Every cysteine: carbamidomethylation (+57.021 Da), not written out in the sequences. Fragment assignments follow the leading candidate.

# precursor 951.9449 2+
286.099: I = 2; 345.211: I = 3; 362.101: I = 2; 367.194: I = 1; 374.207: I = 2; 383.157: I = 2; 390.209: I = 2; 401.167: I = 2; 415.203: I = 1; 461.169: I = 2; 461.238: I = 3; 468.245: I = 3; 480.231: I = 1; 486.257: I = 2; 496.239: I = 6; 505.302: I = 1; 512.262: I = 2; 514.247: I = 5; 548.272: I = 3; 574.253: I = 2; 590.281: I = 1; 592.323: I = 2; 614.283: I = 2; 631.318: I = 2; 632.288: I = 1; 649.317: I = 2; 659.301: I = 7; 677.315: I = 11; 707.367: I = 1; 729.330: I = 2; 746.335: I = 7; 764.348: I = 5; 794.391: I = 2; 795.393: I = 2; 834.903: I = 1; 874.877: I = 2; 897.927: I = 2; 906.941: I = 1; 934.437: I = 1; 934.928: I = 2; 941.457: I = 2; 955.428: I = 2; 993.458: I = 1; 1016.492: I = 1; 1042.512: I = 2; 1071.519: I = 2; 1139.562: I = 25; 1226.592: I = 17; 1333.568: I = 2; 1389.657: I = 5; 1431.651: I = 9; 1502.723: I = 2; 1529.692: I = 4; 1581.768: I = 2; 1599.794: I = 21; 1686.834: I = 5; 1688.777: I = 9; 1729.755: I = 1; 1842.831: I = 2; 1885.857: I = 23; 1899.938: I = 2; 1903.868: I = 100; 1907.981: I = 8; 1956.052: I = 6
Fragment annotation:
505.302: y5
592.323: y6 +S
707.367: y7 +D
794.391: y8 +S
941.457: y9 +F
1042.512: y10 +T
1139.562: y11 +P
1226.592: y12 +S
1389.657: y13 +Y
1502.723: y14 +L
1599.794: y15 +P
1686.834: y16 +S
401.167: b4
514.247: b5 +L
677.315: b6 +Y
764.348: b7 +S
1581.768: y15-H2O
834.903: y16-H2O++
383.157: b4-H2O
496.239: b5-H2O
659.301: b6-H2O
746.335: b7-H2O
486.257: a5
649.317: a6
374.207: int PLY
461.238: int SPLY
Putative peptide: ESSPLYSPTFSDSTSAVK (strong)
Theoretical neutral mass: 1901.8895 Da
Precursor error: -7.5 ppm
Intensity explained: 40%
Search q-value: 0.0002
Organism: Homo sapiens
Precursor neutral mass: 1901.875 Da
Stretches of unproven order: E1-S2, T14-K18

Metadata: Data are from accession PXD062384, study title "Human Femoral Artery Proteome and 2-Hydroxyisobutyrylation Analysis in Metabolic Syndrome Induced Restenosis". Taxon: Homo sapiens. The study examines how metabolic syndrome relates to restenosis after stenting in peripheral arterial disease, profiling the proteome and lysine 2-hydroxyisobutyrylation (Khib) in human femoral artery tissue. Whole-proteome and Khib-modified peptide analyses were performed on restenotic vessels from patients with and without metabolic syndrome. The sample was digested using trypsin. The experiment used timsTOF Pro as its mass spectrometer. Where isotope peaks gave a fragment's charge, it was converted to its singly charged m/z.